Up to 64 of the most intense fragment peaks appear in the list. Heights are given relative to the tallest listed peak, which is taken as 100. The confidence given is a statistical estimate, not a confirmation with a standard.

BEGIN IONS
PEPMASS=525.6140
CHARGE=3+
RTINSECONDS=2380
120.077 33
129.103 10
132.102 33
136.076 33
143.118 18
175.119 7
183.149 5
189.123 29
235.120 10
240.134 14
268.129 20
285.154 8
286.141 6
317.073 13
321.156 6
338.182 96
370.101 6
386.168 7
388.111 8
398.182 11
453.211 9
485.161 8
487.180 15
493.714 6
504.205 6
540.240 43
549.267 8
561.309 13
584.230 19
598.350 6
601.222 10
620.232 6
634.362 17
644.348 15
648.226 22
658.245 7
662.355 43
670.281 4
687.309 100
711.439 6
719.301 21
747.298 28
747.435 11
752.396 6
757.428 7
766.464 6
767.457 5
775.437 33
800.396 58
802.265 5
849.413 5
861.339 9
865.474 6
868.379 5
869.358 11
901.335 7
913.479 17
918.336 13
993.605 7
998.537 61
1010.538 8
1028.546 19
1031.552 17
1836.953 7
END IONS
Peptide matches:
1. ITKM[Oxidation]TAIIFSDYR (confidence 0.98)
Mods: oxidation on M4 | Mass error: +1.7 ppm | Intensity explained: 45% | Bonds covered: 7 of 12 | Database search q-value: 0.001 | From protein: Golgi apparatus protein 1 (GLG1, Q92896) | Residues: 220-232 | Species: Homo sapiens | Observed mass: 1573.820 Da | Order not shown by the fragments: I1-A6
Peaks accounted for: 136.076 immonium Y | 175.119 y1+ | 321.156 y2-NH3+ | 338.182 y2+ | 453.211 y3+ | 540.240 y4+ | 634.362 a6+ | 644.348 b6-H2O+ | 662.355 b6+ | 670.281 y5-NH3+ | 687.309 y5+ | 711.439 b7-CH4SO+ | 757.428 b7-H2O+ | 775.437 b7+ | 800.396 y6+ | 913.479 y7+

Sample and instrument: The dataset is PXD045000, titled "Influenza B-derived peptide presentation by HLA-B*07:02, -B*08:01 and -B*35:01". Sample species: Homo sapiens. Experimental condition: strain: C1R.B*07:02; material: B-lymphoblastoid cells; genotype: transfected with HLA-B*07:02; treatment: uninfected; extract: HLA class I peptides immunopurified with W6/32 antibody; fraction: pool 6. The analysis was done without digesting the sample with a protease. Spectra from Q Exactive.